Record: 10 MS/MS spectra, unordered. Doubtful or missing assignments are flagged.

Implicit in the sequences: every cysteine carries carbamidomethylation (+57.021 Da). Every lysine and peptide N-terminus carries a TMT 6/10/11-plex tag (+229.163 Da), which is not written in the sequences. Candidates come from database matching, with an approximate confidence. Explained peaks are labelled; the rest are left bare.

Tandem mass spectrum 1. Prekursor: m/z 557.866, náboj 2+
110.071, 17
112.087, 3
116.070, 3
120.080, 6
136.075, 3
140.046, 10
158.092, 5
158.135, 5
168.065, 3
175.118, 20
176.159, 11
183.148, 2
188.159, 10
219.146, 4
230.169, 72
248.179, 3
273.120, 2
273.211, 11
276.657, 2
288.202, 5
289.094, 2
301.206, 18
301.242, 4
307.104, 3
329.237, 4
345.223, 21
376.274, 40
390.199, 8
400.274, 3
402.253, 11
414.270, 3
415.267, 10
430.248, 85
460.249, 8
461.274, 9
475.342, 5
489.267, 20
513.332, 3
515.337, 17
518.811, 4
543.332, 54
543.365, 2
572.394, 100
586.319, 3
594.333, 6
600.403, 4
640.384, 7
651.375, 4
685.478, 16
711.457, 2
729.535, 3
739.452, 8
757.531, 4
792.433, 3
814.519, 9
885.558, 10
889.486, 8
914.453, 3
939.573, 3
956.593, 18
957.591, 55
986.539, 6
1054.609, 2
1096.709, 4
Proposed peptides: unassigned

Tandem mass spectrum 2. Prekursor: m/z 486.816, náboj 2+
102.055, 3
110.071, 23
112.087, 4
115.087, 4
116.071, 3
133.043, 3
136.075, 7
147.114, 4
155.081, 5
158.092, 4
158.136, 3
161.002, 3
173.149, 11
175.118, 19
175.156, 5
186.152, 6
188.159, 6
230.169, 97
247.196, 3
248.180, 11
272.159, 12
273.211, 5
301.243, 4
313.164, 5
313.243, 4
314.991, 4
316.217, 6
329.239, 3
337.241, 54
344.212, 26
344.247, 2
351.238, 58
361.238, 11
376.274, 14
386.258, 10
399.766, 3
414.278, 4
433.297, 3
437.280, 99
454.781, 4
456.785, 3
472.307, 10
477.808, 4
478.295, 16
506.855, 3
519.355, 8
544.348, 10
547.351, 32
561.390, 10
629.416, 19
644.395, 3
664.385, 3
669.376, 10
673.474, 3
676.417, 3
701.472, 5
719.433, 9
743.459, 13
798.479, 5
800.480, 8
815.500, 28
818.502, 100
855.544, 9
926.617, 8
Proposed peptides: not identified

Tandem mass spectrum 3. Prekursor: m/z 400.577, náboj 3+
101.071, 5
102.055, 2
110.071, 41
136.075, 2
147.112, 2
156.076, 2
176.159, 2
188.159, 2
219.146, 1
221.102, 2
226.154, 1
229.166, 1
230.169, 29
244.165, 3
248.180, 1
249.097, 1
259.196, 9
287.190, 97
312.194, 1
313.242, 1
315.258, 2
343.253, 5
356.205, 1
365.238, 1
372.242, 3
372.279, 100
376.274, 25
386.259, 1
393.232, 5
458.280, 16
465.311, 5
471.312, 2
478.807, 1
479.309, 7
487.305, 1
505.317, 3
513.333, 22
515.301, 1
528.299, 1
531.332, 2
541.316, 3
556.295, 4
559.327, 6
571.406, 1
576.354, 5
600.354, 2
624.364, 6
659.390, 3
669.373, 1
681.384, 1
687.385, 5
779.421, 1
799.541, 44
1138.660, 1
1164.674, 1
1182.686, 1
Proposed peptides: unidentified

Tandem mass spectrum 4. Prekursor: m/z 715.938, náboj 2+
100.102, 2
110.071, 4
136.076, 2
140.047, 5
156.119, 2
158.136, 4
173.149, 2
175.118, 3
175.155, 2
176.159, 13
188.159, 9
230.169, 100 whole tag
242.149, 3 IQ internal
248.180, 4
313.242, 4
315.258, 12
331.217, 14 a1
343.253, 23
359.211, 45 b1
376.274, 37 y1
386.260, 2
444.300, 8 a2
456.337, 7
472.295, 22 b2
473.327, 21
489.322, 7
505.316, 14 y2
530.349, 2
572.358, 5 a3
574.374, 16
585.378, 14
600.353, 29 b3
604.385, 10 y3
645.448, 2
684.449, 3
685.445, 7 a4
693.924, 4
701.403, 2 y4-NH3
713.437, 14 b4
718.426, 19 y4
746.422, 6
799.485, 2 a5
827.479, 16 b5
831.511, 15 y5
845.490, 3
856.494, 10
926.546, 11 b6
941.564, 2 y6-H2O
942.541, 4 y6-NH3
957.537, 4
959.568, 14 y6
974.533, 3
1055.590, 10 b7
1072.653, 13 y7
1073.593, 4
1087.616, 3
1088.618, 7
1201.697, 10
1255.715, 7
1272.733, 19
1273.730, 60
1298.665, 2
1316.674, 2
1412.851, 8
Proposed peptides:
* EIQLNVEK (near certain)

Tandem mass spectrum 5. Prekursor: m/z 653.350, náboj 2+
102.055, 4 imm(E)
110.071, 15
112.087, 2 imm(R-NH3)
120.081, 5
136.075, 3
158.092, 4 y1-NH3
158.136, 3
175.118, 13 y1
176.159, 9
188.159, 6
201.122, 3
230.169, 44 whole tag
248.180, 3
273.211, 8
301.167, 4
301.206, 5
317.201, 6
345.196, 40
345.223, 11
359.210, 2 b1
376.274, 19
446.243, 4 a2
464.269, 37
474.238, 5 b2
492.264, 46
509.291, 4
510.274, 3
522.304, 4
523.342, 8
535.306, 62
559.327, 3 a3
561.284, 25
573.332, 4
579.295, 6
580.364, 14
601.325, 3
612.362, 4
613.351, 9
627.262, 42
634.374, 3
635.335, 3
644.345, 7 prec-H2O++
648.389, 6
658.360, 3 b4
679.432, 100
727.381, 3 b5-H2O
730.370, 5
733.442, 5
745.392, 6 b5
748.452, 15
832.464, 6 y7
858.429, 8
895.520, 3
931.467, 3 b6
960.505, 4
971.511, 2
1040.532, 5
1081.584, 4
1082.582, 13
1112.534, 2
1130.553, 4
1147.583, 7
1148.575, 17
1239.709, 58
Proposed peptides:
* EDLASWISR (likely)

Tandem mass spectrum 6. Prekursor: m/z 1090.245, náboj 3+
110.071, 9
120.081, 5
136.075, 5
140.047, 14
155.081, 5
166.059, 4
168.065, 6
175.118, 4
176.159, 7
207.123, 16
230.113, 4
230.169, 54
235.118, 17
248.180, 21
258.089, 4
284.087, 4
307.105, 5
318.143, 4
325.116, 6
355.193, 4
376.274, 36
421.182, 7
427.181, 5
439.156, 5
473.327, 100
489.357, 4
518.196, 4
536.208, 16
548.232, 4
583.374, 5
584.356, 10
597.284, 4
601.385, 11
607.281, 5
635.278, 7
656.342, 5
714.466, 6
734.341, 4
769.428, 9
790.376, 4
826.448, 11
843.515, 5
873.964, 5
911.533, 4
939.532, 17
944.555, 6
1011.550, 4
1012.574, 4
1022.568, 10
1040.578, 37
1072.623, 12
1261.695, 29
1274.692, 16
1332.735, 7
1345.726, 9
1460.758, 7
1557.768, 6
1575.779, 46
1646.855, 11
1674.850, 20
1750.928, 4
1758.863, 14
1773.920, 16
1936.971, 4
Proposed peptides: unknown

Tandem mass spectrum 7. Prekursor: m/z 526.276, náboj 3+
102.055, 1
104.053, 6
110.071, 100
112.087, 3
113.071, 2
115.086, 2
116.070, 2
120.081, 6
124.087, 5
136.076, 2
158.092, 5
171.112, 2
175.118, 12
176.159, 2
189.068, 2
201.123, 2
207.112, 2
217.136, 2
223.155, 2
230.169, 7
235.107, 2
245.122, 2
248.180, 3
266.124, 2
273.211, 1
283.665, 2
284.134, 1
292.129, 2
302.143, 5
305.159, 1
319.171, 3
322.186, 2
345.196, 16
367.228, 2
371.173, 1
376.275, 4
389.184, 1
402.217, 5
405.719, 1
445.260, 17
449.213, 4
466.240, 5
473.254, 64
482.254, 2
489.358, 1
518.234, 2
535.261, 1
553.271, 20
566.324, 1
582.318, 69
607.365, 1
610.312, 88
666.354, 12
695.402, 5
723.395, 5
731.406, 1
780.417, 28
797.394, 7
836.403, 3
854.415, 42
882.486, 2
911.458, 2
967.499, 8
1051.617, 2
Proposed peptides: unassigned

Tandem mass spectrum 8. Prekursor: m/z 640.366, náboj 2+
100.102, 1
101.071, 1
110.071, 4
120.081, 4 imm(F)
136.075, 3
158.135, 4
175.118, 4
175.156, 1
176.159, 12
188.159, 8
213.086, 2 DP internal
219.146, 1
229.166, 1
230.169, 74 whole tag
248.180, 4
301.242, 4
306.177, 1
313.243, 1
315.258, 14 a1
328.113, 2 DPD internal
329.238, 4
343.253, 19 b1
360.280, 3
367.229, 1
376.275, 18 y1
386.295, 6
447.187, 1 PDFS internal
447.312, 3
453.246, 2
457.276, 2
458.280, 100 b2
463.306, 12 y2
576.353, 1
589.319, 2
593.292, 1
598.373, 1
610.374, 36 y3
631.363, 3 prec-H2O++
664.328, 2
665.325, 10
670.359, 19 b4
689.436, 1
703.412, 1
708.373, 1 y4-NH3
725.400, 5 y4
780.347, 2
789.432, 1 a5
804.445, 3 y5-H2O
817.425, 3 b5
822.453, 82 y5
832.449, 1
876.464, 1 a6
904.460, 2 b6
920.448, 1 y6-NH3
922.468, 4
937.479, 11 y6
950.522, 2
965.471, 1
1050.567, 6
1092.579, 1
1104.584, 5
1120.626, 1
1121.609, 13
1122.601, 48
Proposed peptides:
* LDPDFSK (very likely)

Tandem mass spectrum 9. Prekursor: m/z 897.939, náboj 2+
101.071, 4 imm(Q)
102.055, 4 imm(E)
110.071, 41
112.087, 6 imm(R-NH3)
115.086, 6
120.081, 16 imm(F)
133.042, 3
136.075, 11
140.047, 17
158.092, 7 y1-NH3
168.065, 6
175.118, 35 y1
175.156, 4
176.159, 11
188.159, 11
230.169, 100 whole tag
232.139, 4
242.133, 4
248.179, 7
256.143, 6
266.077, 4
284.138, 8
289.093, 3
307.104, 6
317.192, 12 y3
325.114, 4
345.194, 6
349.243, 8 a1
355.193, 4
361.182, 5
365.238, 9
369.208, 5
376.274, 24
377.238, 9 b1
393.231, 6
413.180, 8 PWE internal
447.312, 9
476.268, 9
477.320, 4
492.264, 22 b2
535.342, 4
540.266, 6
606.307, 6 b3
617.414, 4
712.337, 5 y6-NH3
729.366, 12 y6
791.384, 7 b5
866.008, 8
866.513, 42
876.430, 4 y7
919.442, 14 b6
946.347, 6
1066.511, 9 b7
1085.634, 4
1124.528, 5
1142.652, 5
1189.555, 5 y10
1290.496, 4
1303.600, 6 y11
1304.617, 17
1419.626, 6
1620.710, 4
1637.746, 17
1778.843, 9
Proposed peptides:
* FDNGQQFPWEAAR (very likely)

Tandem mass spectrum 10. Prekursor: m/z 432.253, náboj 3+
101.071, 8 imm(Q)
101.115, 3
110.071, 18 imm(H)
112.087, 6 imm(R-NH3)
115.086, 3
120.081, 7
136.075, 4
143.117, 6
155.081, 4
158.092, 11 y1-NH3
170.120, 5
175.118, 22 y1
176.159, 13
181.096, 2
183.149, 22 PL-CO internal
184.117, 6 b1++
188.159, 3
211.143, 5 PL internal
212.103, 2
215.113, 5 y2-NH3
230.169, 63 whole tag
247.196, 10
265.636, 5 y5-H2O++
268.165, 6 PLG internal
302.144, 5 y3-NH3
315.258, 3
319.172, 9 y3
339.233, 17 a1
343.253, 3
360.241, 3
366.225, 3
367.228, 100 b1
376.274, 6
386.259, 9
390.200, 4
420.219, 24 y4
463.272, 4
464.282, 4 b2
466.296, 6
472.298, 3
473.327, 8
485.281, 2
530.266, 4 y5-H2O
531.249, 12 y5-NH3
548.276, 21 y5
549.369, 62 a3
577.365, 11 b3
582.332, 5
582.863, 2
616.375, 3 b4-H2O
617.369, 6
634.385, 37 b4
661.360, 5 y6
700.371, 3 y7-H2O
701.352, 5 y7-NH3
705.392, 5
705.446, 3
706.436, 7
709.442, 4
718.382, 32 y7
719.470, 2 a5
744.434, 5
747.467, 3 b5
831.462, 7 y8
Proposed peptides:
* HPLGLQTSGR (near certain)

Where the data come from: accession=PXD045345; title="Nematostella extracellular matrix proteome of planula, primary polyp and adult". The sample material stems from Nematostella vectensis. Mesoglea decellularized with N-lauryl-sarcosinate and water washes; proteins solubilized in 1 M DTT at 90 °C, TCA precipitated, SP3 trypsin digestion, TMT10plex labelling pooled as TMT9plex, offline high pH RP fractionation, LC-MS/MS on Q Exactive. Recorded for this sample: material: decellularized mesoglea (extracellular matrix). The proteins underwent trypsin digestion. Mass spectrometer: Q Exactive.